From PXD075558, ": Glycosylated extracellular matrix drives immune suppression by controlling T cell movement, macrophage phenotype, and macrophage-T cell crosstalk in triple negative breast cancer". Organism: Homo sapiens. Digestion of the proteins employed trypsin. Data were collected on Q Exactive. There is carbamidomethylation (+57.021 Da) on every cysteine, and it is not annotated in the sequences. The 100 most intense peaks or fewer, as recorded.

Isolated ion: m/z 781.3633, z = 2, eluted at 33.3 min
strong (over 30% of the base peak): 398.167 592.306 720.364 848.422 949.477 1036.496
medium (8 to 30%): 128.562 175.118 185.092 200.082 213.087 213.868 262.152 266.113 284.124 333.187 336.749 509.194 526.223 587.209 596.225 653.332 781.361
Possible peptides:
1. DPANQSTQGASTAASR | 99%
Elemental formula: C60H100N22O27 | Error: -0.5 ppm | Organism: Homo sapiens | Observed mass: 1560.712 Da | Residues whose order the peaks leave open: D1-P2, G9-A10, S11-A13
Fragment matches: 175.118 y1 | 185.092 a2 | 213.087 b2 | 262.152 y2 | 266.113 b3-H2O | 284.124 b3 | 333.187 y3 | 398.167 b4 | 509.194 b5-NH3 | 526.223 b5 | 592.306 y6 | 596.225 b6-NH3 | 720.364 y8 | 781.361 p 2+ | 848.422 y9 | 949.477 y10 | 1036.496 y11